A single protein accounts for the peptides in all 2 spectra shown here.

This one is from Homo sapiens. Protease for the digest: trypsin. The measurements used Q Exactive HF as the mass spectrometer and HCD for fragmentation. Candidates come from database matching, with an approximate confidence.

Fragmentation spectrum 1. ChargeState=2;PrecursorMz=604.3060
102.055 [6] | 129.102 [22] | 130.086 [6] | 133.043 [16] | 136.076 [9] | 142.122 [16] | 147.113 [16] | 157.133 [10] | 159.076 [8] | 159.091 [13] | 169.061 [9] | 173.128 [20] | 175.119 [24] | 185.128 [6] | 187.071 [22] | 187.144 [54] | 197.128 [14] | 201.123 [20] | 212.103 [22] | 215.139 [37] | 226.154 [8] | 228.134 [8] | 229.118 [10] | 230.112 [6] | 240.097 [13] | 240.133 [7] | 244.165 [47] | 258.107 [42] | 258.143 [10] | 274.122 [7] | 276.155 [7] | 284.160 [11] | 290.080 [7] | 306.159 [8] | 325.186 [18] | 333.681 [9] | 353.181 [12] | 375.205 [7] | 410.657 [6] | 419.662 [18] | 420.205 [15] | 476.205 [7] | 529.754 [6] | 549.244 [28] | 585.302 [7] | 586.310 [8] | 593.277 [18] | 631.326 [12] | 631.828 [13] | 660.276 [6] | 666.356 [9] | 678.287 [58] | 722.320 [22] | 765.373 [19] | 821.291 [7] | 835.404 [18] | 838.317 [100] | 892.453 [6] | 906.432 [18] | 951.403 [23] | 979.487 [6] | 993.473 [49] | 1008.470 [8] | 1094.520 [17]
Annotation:
mz,ion
147.113,y1
276.155,y2
593.277,y5
722.320,y6
835.404,y7
906.432,y8
993.473,y9
1094.520,y10
215.139,b2
129.102,y1-H2O
130.086,y1-NH3
258.143,y2-H2O
197.128,b2-H2O
284.160,b3-H2O
187.144,a2
102.055,imm. E
Shortlist:
* ITSALESTEEK - 99%

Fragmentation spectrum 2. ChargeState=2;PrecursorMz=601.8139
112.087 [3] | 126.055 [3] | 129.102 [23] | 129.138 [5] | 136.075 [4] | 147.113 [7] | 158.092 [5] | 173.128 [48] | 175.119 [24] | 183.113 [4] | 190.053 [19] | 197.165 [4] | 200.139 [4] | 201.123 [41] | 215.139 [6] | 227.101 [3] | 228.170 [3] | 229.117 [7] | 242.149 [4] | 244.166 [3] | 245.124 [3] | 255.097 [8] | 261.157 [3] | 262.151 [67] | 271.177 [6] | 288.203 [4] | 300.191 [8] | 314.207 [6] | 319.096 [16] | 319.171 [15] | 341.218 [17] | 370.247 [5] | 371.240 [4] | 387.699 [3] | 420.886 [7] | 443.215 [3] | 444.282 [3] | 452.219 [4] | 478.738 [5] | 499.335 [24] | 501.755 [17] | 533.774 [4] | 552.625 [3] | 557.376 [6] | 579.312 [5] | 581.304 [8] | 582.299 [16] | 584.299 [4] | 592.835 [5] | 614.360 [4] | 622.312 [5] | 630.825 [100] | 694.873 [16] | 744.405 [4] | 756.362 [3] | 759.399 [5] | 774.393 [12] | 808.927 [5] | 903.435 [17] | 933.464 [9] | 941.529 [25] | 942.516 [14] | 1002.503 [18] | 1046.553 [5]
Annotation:
mz,ion
147.113,y1
499.335,y4
614.360,y5
774.393,y6
387.699,y6²⁺
903.435,y7
452.219,y7²⁺
1002.503,y8
501.755,y8²⁺
201.123,b2
300.191,b3
129.102,y1-H2O
443.215,y7-H2O²⁺
183.113,b2-H2O
173.128,a2
112.087,imm. R-NH3
Shortlist:
* SIVEC[Carbamidomethyl]DPVRK - 99%

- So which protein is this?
  Kinesin-like protein KIF11 (KIF11, P52732).

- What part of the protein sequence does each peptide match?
  SIVECDPVRK (39-48), ITSALESTEEK (481-491).

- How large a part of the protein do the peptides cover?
  They cover 2% of the protein, 21 of its 1056 residues.